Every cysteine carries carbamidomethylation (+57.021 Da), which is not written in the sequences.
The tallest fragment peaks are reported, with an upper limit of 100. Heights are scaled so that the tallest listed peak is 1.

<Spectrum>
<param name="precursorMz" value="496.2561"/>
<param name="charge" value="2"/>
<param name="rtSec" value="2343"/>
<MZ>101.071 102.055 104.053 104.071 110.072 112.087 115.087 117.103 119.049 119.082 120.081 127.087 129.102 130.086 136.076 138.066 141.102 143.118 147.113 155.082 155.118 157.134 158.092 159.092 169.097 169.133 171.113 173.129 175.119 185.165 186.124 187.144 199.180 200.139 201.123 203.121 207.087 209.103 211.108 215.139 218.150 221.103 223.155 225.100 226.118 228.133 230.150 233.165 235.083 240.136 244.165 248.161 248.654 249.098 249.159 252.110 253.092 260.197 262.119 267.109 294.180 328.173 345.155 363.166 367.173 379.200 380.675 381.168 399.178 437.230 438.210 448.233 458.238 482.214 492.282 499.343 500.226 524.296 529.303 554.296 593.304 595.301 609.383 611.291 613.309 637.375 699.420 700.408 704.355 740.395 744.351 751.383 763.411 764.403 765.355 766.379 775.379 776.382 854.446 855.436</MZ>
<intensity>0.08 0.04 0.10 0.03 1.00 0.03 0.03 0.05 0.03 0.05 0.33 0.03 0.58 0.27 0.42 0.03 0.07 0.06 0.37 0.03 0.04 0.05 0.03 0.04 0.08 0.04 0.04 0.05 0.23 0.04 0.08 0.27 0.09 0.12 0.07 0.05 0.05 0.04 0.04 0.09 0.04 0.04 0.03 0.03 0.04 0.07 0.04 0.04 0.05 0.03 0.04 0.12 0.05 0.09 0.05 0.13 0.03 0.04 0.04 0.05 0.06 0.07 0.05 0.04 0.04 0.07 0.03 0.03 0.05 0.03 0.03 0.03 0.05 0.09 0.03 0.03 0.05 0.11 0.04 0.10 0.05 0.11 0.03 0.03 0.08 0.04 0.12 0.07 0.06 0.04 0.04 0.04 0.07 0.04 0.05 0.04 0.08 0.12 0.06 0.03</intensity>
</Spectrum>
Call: HNFTIMTK, 99%
Mods: none | Elemental formula: C44H70N12O12S | Precursor error: +2.0 ppm | Bond coverage: 7 of 7 | Taxon: Homo sapiens | Stretches of unproven order: none
Matched peaks:
m/z 147.113: y1
m/z 248.161: y2
m/z 379.200: y3
m/z 492.282: y4
m/z 740.395: y6
m/z 854.446: y7
m/z 252.110: b2
m/z 399.178: b3
m/z 500.226: b4
m/z 613.309: b5
m/z 744.351: b6
m/z 129.102: y1-H2O
m/z 130.086: y1-NH3
m/z 230.150: y2-H2O
m/z 235.083: b2-NH3
m/z 381.168: b3-H2O
m/z 482.214: b4-H2O
m/z 595.301: b5-H2O
m/z 345.155: internal NFT-H2O
m/z 363.166: internal NFT
m/z 104.053: immonium M
m/z 110.072: immonium H
m/z 120.081: immonium F

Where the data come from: The biological material was derived from Homo sapiens. Sample details: strain: VCaP; material: prostate cancer cell line. The proteins underwent trypsin digestion. MS2 spectra: HCD, acquired on Q Exactive Plus.